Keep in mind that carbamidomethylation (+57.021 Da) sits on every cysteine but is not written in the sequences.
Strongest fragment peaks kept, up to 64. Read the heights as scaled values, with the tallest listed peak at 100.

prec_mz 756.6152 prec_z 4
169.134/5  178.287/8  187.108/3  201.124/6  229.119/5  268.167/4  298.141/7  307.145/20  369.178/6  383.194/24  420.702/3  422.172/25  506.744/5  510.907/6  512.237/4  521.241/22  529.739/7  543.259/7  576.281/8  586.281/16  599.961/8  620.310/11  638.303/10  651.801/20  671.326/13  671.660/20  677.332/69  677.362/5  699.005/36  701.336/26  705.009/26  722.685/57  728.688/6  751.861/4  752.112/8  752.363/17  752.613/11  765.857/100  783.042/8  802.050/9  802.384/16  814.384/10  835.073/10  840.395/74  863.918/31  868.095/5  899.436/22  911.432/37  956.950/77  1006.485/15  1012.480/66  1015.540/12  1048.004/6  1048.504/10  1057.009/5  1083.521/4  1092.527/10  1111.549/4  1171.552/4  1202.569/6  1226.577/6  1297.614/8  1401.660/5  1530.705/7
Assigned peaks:
307.145,y2
422.172,y3
521.241,y4
620.310,y5
677.332,y6
840.395,y7
420.702,y7++
911.432,y8
1012.480,y9
506.744,y9++
1111.549,y10
1226.577,y11
1297.614,y12
529.739,b9++
1171.552,b10
586.281,b10++
651.801,b11++
1401.660,b12
701.336,b12++
1530.705,b13
765.857,b13++
510.907,b13+++
814.384,b14++
543.259,b14+++
863.918,b15++
576.281,b15+++
899.436,b16++
599.961,b16+++
956.950,b17++
638.303,b17+++
1006.485,b18++
671.326,b18+++
1057.009,b19++
705.009,b19+++
1092.527,b20++
728.688,b20+++
783.042,b21+++
1202.569,b22++
802.050,b22+++
835.073,b23+++
868.095,b24+++
1048.004,b19-H2O++
1048.504,b19-NH3++
1083.521,b20-H2O++
752.112,parent-H2O++++
752.363,parent-NH3++++
201.124,VT internal
229.119,VE internal
268.167,PVA internal
383.194,PVAD internal
671.660,b18+++ 13C
752.613,parent-NH3++++ 13C
802.384,b22+++ 13C
Best hit: RFDETGHSQIMVEPVADVTAYGVVDCK (0.99)
PTMs: only the fixed ones; Calculated mass: 3022.4165 Da; Precursor mass error: +5.0 ppm; Intensity explained: 87%; Backbone bonds with an ion: 17 of 26; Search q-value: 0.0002; Measured neutral mass: 3022.432 Da; Order not fixed by the main ion series: R1-Q9, C26-K27

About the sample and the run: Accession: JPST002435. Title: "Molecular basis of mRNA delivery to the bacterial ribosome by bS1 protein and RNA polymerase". The specimen is from Escherichia coli. Conditions of this sample: fraction: peptide SEC fraction 7. The proteins were cleaved with trypsin. Fragmentation by HCD; spectra measured on Orbitrap Fusion Lumos.